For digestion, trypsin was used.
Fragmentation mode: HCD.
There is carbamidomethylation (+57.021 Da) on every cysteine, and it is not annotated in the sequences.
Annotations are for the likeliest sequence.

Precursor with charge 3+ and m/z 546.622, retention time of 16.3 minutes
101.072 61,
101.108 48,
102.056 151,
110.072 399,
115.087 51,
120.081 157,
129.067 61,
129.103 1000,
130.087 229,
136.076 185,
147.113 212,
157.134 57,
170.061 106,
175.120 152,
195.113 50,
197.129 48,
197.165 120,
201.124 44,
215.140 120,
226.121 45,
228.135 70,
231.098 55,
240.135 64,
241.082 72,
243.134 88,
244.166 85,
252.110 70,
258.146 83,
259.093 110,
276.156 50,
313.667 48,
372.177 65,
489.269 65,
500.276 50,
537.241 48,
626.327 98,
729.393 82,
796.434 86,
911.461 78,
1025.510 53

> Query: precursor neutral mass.
Applying (m/z − 1.00728) × 3 yields 1636.844 Da.

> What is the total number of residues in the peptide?
It has 14 residues.

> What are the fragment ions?
147.11 y(1)+, 276.16 y(2)+, 489.27 y(4)+, 626.33 y(5)+, 313.67 y(5)++, 796.43 y(7)+, 911.46 y(8)+, 1025.51 y(9)+, 500.28 b(4)+, 129.10 y(1)-H2O+, 130.09 y(1)-NH3+, 258.15 y(2)-H2O+, 101.11 a(1)+, 372.18 int(IEE), 102.06 imm E, 110.07 imm H

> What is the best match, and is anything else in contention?
KIEEINN(deam)GLHNVEK - very high

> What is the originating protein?
Nesprin-2 (SYNE2, Q8WXH0), residues 3691 to 3704.

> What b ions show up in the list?
b4.

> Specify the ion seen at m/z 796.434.
The peak at m/z 796.434 is the ion y(7)+, which here means the last 7 residues (GLHNVEK), charge 1+.